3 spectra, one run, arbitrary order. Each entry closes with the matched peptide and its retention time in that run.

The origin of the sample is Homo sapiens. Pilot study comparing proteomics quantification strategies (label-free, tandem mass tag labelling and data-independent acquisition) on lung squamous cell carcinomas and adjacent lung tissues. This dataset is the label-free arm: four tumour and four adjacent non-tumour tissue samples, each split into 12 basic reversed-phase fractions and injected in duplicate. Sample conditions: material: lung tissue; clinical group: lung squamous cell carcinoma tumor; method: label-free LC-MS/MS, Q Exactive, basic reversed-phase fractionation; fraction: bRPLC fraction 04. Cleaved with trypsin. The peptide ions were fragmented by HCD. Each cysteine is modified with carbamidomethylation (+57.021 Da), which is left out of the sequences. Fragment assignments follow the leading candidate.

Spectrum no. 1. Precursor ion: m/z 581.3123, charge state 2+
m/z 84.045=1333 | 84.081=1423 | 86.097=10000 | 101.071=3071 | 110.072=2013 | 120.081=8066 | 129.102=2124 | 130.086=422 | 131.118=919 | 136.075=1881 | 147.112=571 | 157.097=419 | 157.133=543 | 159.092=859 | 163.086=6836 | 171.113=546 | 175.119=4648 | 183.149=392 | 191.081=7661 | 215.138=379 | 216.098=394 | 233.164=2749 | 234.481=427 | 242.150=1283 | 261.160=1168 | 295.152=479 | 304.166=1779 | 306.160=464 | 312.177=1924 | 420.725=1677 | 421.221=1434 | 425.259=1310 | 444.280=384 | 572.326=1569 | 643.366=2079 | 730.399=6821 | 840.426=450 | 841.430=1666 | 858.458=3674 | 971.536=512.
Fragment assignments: y1 +R (175.119) | y2 +H (312.177) | y3 +L (425.259) | y4 +F (572.326) | y5 +A (643.366) | y6 +S (730.399) | y7 +Q (858.458) | y8 +L (971.536) | b1 +(+43.01)-F (191.081) | b2 +L (304.166) | y2-NH3 (295.152) | y7-NH3 (841.430) | y7-H2O(2+) (420.725) | y7-NH3(2+) (421.221) | a1 (163.086) | int(QS) (216.098) | int(FL-CO) (233.164) | int(LQ) (242.150) | int(FL) (261.160) | imm(Q-NH3) (84.045) | imm(L/I) (86.097) | imm(Q) (101.071) | imm(H) (110.072) | imm(F) (120.081)
Rank 1: (+43.01)-FLQSAFLHR
Estimated confidence: firm
RT: 54.5 min

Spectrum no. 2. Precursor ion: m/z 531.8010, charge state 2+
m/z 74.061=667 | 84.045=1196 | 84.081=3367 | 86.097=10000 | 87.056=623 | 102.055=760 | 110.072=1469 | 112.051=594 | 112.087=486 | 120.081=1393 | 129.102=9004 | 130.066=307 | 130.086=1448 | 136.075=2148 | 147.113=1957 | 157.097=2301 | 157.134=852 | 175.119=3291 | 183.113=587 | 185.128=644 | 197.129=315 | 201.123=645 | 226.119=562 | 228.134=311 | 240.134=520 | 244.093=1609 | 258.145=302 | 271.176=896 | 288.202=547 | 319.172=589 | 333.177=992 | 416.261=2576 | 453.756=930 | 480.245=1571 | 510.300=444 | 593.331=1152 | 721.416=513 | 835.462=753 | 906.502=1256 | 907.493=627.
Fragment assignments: y1 +K (147.113) | y3 +GE (333.177) | y4 +F (480.245) | y5 +L (593.331) | y6 +K (721.416) | y7 +N (835.462) | y8 +A (906.502) | y8(2+) (453.756) | b1 +(+43.01)-I (157.097) | b2 +A (228.134) | y1-NH3 (130.086) | y2-H2O (258.145) | a1 (129.102) | imm(E-H2O) (84.045) | imm(K-NH3) (84.081) | imm(L/I) (86.097) | imm(N) (87.056) | imm(E) (102.055) | imm(F) (120.081)
Rank 1: (+43.01)-IANKLFGEK
Estimated confidence: firm
RT: 38.1 min

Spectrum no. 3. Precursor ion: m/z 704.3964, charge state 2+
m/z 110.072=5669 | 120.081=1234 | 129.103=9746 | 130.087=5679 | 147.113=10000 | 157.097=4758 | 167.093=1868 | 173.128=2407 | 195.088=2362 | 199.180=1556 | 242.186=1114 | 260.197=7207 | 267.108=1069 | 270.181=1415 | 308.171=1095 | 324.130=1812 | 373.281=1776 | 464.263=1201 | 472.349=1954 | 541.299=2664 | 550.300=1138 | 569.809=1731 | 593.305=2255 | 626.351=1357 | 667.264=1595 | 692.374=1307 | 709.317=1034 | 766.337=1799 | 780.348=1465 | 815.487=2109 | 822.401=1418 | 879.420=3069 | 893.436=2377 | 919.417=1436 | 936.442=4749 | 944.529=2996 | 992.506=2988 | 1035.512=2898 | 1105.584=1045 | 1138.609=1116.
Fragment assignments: y1 +K (147.113) | y2 +I (260.197) | y3 +I (373.281) | y4 +V (472.349) | y7 +VED (815.487) | y8 +E (944.529) | y9(2+) +H (541.299) | y10 +G (1138.609) | y10(2+) (569.809) | y11(2+) +L (626.351) | b1 +(+43.01)-L (157.097) | b2 +L (270.181) | b4 +GH (464.263) | b5 +E (593.305) | b6 +V (692.374) | b8 +ED (936.442) | b9 +V (1035.512) | y1-NH3 (130.087) | a1 (129.103) | a2 (242.186) | int(GH-CO) (167.093) | int(GH) (195.088) | int(HE) (267.108) | int(LGH) (308.171) | int(GHE) (324.130) | imm(H) (110.072)
Rank 1: (+43.01)-LLGHEVEDVIIK
Estimated confidence: firm
RT: 51.5 min